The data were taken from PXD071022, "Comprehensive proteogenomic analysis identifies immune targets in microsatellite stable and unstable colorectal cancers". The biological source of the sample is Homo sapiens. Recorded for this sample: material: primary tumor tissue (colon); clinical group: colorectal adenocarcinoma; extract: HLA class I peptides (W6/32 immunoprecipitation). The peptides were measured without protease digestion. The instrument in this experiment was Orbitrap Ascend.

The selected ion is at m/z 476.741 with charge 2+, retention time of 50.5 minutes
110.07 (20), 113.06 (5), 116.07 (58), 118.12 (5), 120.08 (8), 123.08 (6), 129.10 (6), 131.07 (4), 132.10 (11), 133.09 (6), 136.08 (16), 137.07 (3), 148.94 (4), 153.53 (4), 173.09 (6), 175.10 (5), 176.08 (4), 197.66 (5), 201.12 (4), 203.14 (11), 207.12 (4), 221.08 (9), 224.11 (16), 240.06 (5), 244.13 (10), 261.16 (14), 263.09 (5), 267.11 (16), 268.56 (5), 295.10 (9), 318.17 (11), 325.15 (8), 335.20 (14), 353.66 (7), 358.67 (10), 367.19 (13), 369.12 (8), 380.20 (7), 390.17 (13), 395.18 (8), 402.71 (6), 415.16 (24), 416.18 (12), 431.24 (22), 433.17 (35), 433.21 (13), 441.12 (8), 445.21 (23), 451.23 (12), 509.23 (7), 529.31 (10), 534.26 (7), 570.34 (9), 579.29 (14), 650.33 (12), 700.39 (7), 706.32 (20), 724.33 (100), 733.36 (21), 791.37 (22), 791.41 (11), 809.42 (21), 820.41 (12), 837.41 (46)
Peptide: HEIEGTGLP (0.95)
Formula: C41H65N11O15 | Theoretical neutral mass: 951.4662 Da | Share of listed intensity explained: 36% | Cleavages seen: 5 of 8 | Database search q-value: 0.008 | Protein: Protein Niban 2 (NIBAN2, Q96TA1) | Residues: 46-54 | Residues the ladder does not order: H1-E2, G5-G7
Fragment assignments: 110.07 imm H, 116.07 y1, 267.11 b2, 325.15 b6-18(2+), 353.66 b7-18(2+), 380.20 b3, 509.23 b4, 706.32 b7-18, 724.33 b7, 809.42 a8, 837.41 b8